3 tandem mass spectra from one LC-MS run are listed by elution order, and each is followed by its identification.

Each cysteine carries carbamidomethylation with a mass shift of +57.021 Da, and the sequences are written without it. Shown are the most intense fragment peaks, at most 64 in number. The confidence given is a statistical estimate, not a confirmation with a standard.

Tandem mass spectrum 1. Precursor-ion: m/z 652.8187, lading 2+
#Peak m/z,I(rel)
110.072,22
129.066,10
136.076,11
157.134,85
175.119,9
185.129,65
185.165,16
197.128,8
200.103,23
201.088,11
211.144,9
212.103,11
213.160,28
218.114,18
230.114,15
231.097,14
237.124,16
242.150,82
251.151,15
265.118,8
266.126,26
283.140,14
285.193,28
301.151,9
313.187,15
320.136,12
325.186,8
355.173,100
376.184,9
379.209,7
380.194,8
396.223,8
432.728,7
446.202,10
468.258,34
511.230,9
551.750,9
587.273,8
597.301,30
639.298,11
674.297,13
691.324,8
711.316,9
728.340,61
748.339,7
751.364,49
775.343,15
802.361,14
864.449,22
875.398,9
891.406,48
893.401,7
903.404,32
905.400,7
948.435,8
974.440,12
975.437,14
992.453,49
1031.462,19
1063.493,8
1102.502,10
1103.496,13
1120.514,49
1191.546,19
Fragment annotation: 218.11 (y2), 355.17 (y3), 468.26 (y4), 597.30 (y5), 728.34 (y6), 891.41 (y7), 446.20 (y7++), 992.45 (y8), 1063.49 (y9), 1120.51 (y10), 1191.55 (y11), 185.13 (b2), 242.15 (b3), 313.19 (b4), 200.10 (y2-H2O), 201.09 (y2-NH3), 711.32 (y6-NH3), 974.44 (y8-H2O), 1102.50 (y10-H2O), 551.75 (y10-H2O++), 587.27 (y11-H2O++), 396.22 (b5-H2O), 157.13 (a2), 285.19 (a4), 129.07 (int(AG)), 212.10 (int(GAT-H2O)), 230.11 (int(GAT)), 237.12 (int(TY-CO)), 251.15 (int(IH)), 265.12 (int(TY)), 266.13 (int(HQ)), 301.15 (int(AGAT)), 379.21 (int(IHQ)), 380.19 (int(EIH)), 110.07 (immonium H), 136.08 (immonium Y), 975.44 (y8-H2O M+1)
ID: LAGATYMEIHQA
Certainty: confident, 99%
Mods: none; Error: -0.2 ppm; Protein's organism: Homo sapiens

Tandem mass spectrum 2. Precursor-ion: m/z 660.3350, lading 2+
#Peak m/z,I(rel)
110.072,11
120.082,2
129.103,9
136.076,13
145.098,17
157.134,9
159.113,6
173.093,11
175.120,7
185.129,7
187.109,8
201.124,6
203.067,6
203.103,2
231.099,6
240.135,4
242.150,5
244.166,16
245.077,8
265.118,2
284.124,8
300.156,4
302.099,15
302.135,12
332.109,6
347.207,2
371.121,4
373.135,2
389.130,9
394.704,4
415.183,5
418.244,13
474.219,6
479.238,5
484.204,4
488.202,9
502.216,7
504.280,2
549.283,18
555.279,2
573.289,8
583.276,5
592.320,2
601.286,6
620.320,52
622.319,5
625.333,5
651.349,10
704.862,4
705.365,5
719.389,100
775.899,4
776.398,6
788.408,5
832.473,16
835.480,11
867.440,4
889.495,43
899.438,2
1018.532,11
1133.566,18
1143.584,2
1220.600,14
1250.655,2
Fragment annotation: 175.12 (y1), 347.21 (y3), 418.24 (y4), 549.28 (y5), 620.32 (y6), 719.39 (y7), 832.47 (y8), 889.50 (y9), 1018.53 (y10), 1133.57 (y11), 1220.60 (y12), 187.11 (b2), 302.14 (b3), 488.20 (b5), 601.29 (b6), 284.12 (b3-H2O), 583.28 (b6-H2O), 159.11 (a2), 573.29 (a6), 145.10 (int(AT-CO)), 173.09 (int(AT)), 203.07 (int(SD)), 245.08 (int(DE)), 300.16 (int(EGI)), 302.10 (int(DEG)), 332.11 (int(SDE)), 389.13 (int(SDEG)), 415.18 (int(DEGI))
ID: VSDEGIVAMATAR
Certainty: confident, 99%
Mods: none; Error: +0.3 ppm; Protein's organism: Homo sapiens

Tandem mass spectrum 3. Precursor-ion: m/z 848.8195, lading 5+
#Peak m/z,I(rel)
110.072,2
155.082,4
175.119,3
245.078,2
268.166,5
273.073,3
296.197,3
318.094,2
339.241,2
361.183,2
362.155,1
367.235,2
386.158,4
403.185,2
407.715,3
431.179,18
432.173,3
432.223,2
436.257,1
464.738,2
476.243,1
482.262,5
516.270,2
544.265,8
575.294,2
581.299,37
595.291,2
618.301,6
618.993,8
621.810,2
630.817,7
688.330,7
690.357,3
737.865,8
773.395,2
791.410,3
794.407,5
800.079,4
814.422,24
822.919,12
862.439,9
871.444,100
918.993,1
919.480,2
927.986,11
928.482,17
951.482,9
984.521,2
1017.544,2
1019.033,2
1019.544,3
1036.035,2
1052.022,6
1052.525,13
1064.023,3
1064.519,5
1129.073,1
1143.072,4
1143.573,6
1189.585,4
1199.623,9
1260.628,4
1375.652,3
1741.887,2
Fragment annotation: 175.12 (y1), 361.18 (y3), 432.22 (y4), 618.30 (y5), 814.42 (y7), 407.72 (y7++), 951.48 (y8), 476.24 (y8++), 1052.53 (y9), 1189.59 (y10), 1260.63 (y11), 630.82 (y11++), 1375.65 (y12), 688.33 (y12++), 737.87 (y13++), 794.41 (y14++), 822.92 (y15++), 1741.89 (y16), 871.44 (y16++), 581.30 (y16+++), 927.99 (y17++), 618.99 (y17+++), 984.52 (y18++), 621.81 (y11-H2O++), 862.44 (y16-H2O++), 919.48 (y17-NH3++), 155.08 (int(PG)), 268.17 (int(LPG)), 367.24 (int(PGLV)), 482.26 (int(PGLVD)), 110.07 (immonium H), 928.48 (y17++ M+1)
ID: QRQFSGETFEEIIDCSGKCILPGLVDAHTHPVWAGER
Certainty: probable, 90%
Mods: only the fixed ones; Error: +8.1 ppm; Protein's organism: Homo sapiens

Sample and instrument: The sample material stems from Homo sapiens. Fragmentation used: HCD.